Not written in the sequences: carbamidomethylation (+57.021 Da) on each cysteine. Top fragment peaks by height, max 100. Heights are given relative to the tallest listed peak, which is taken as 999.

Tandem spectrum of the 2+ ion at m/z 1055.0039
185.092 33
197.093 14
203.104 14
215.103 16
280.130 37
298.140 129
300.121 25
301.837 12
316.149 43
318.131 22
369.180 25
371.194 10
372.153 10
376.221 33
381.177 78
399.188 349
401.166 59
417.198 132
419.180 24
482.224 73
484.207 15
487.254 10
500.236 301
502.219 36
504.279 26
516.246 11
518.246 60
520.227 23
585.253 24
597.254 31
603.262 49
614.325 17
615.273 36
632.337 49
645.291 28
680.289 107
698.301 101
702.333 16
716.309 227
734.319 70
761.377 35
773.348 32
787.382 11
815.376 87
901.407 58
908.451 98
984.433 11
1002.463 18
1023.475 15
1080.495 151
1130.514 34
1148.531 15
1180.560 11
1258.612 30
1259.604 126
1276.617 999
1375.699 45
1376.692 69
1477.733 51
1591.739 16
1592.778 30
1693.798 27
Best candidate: [+42.0106]-ATTTTDTVPVGDFEQQTQK (high)
Molecular formula: C89H141N23O36; Precursor mass error: +1.1 ppm; Bonds covered: 13 of 18; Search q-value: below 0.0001; Protein's organism: Sordaria macrospora; Observed mass: 2107.993 Da; Stretches of unproven order: A1-T2, D6-T7, P9-V10, T17-K19
Ion assignments:
y3 +TQK: 376.221
y4 +Q: 504.279
y5 +Q: 632.337
y6 +E: 761.377
y7 +F: 908.451
y8 +D: 1023.475
y9 +G: 1080.495
y11 +PV: 1276.617
y12 +V: 1375.699
b2 +[+42.0106]-AT: 215.103
b3 +T: 316.149
b4 +T: 417.198
b5 +T: 518.246
b7 +DT: 734.319
y4-NH3: 487.254
y5-H2O: 614.325
y11-H2O: 1258.612
y11-NH3: 1259.604
y14-H2O++: 787.382
b2-H2O: 197.093
b3-H2O: 298.140
b4-H2O: 399.188
b5-H2O: 500.236
b7-H2O: 716.309
b8-H2O: 815.376
internal TT-H2O: 185.092
internal TT: 203.104
internal TTD-H2O: 300.121
internal TTD: 318.131
internal PVGD: 369.180
internal TTTD: 419.180
internal PVGDF: 516.246
internal PVGDFE: 645.291
y12 13C: 1376.692

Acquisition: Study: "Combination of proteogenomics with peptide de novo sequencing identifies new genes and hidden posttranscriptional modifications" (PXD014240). Sample: Sordaria macrospora. Recorded for this sample: strain: R19027 (wild type); genotype: wild type; genome: PRJNA391581; material: mycelium; time: 7 days; medium: BMM liquid medium; method: trypsin digestion, pH 8. Proteins were subjected to digestion with trypsin.